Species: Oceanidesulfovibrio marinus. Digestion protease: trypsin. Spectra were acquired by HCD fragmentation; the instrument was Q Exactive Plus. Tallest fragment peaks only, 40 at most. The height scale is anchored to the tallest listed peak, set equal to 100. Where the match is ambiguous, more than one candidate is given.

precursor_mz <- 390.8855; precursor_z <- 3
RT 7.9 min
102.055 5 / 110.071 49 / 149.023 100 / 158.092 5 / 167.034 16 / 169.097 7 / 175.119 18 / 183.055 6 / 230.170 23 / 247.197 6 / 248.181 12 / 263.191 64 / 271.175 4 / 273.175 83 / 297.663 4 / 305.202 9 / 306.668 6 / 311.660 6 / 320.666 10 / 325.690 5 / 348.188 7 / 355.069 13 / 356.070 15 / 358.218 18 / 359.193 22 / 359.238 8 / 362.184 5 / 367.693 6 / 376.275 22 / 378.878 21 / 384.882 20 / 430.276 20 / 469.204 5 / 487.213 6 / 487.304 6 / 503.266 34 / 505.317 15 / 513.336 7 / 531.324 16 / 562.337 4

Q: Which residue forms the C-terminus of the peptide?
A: Arginine, symbol R.

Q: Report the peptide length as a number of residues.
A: 9 residues.

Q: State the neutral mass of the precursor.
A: Applying (m/z − 1.00728) × 3 yields 1169.635 Da.

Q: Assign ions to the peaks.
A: {"175.119": "y1 +R", "359.238": "y3 +AI", "430.276": "y4 +A", "531.324": "y5 +T", "503.266": "b3 +(tmt)-TGD", "320.666": "b4^2 +H", "158.092": "y1-NH3", "271.175": "y2-NH3", "325.690": "y6-H2O^2", "311.660": "b4-H2O^2", "362.184": "b5-H2O^2", "384.882": "prec-H2O^3", "110.071": "immonium H", "230.170": "tag ion"}

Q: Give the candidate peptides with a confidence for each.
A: (tmt)-TGDHTAAIR
Confidence in the match: 99%
Runners-up: none

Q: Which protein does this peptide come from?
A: Response regulator (DQK91_04695, A0A6P1ZK40), residues 279 to 287.